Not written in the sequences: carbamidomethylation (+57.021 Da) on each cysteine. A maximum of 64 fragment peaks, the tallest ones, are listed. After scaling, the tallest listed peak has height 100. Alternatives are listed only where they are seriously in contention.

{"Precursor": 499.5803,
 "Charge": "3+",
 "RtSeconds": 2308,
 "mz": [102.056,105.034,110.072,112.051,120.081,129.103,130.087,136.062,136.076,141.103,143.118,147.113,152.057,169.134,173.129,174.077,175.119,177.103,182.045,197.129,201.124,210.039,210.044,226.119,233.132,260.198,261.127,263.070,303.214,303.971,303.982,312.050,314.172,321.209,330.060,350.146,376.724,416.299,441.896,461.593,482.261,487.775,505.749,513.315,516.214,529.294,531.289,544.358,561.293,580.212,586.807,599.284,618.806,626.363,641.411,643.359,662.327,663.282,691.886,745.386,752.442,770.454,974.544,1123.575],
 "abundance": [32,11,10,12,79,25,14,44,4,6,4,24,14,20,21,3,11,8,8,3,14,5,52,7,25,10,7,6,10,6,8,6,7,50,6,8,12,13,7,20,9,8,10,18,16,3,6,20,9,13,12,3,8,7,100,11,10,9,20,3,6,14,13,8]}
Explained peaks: 147.113 y1 +K; 303.214 y2 +R; 416.299 y3 +I; 544.358 y4 +Q; 641.411 y5 +P; 321.209 y5^2; 770.454 y6 +E; 974.544 y8 +GF; 487.775 y8^2; 561.293 y9^2 +M(+15.99); 618.806 y10^2 +D; 261.127 b2 +M(+15.99)L; 580.212 b5 +DM(+15.99)G; 129.103 y1-H2O; 130.087 y1-NH3; 752.442 y6-H2O; 376.724 y6-H2O^2; 529.294 y9-CH4SO^2; 586.807 y10-CH4SO^2; 197.129 b2-CH4SO; 516.214 b5-CH4SO; 663.282 b6-CH4SO; 233.132 a2; 226.119 int. PQ; 263.070 int. DM(+15.99); 102.056 imm(E); 120.081 imm(F)
Proposed peptide: M(+15.99)LDM(+15.99)GFEPQIRK
Est. probability: 0.99
PTMs: oxidation on M1 and oxidation on M4
Formula: C64H105N17O20S2
Theoretical neutral mass: 1495.7163 Da
Precursor mass error: +1.8 ppm
Intensity explained: 56%
Bonds covered: 10 of 11
Neutral mass: 1495.719 Da

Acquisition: This sample is of Mus musculus origin. Recorded for this sample: material: brain hemisphere dissociated cells; genotype: wild type (R6/2 littermate); treatment: UV cross-linked (254 nm); extract: oligo(dT) pull-down of RNA-bound peptides; method: Q Exactive HF, C18 nanoLC, DDA. The proteins underwent trypsin digestion. Precursors were fragmented using HCD.